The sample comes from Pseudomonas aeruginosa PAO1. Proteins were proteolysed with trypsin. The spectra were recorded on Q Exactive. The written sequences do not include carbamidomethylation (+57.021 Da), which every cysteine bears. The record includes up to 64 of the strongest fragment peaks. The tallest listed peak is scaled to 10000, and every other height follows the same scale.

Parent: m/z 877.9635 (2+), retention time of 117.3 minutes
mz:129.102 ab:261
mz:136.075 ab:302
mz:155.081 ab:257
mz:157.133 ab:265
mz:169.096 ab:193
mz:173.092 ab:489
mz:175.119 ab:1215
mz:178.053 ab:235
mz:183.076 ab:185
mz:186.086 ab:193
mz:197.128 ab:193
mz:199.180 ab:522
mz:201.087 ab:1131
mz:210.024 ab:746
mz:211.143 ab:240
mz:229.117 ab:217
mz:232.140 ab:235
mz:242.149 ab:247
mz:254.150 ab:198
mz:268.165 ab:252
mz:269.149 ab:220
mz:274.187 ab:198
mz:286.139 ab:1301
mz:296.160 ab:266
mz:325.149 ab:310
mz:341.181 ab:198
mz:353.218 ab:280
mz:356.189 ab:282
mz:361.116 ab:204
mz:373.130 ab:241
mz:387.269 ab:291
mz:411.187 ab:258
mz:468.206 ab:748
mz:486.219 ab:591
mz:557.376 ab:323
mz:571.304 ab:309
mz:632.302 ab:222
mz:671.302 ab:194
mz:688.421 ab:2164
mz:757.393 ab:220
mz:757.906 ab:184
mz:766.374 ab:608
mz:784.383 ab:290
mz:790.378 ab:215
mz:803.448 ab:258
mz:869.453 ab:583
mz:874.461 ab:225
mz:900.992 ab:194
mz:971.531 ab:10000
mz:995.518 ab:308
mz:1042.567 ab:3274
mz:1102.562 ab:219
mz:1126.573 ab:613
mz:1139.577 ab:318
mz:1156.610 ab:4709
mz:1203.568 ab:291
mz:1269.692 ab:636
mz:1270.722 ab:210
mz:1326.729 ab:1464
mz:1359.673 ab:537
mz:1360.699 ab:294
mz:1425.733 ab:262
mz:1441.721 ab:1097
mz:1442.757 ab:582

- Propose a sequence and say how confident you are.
  1. EALN(deam)GLNAPADMGLIVR (99%)

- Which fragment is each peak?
  y9+ (971.531) | y11+ (1156.610) | y10+ (1042.567) | y6+ (688.421) | y13+ (1326.729) | internal-LN(deam)G (286.139) | y1+ (175.119) | b2+ (201.087) | b5-H2O+ (468.206) | y12+ (1269.692) | b8-H2O+ (766.374) | b5+ (486.219) | parent-NH3++ (869.453) | a2+ (173.092) | y5+ (557.376) | y11-NH3+ (1139.577) | y3+ (387.269) | b8+ (784.383) | internal-GLNA (356.189) | b3-H2O+ (296.160) | b4-H2O+ (411.187) | y7+ (803.448) | internal-LN(deam) (229.117) | y2+ (274.187) | internal-NA (186.086) | internal-AP (169.096) | b2-H2O+ (183.076)

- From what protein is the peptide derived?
  Ribonuclease E (rne, Q9HZM8), residues 151 to 167.

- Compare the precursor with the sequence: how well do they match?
  The calculated m/z comes out at 877.9589, for an error of +5.2 ppm.

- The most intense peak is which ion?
  m/z 971.531 = y9+; the last 9 residues (PADMGLIVR), charge 1+.

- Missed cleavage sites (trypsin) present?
  No site was missed.